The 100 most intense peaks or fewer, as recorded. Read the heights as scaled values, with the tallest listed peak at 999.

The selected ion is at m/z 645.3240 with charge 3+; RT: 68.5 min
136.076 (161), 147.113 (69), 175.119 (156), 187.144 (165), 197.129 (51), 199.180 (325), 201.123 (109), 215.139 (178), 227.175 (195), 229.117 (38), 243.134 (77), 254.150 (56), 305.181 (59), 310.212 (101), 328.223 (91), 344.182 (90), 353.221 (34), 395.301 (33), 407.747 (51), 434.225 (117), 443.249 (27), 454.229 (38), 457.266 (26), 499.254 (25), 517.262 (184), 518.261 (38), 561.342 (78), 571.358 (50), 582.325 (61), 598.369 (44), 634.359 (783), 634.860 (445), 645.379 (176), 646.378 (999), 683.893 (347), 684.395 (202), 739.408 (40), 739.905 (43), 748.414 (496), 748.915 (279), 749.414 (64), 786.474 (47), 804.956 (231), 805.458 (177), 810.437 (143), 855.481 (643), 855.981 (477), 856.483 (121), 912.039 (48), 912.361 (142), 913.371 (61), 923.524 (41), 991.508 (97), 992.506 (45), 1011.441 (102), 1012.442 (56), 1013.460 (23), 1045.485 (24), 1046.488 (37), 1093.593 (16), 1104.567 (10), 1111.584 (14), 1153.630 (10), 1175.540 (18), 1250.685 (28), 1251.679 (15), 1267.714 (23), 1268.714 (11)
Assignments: y1 +K = 147.113, y3 +GT = 305.181, y5 +PD = 517.262, y9 = 1011.441, b2 +DI = 229.117, b7 = 810.437, b8 +L = 923.524, y5-H2O = 499.254, a2 = 201.123, Imm-Y = 136.076, y5 isotope = 518.261, y9 isotope = 1012.442
Top candidate: DIKPENLLVCEYPDGTK
Probability: 0.90
Alternative assignments: none found
Elemental formula: C85H136N20O29S
Bond coverage: 6 of 16
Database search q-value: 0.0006
From protein: Serine/threonine-protein kinase DCLK2 (Dclk2, Q6PGN3)
Residues the ladder does not order: D1-I2, K3-L7, V9-Y12, P13-D14, G15-T16

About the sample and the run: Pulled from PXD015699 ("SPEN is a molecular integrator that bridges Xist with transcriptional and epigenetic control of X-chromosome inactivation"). Sample organism: Mus musculus. Conditions of this sample: material: nuclear extract; extract: GFP-trap immunoprecipitate. Cleavage enzyme: trypsin. The peptide ions were fragmented by HCD; the mass spectrometer was Q Exactive HF-X.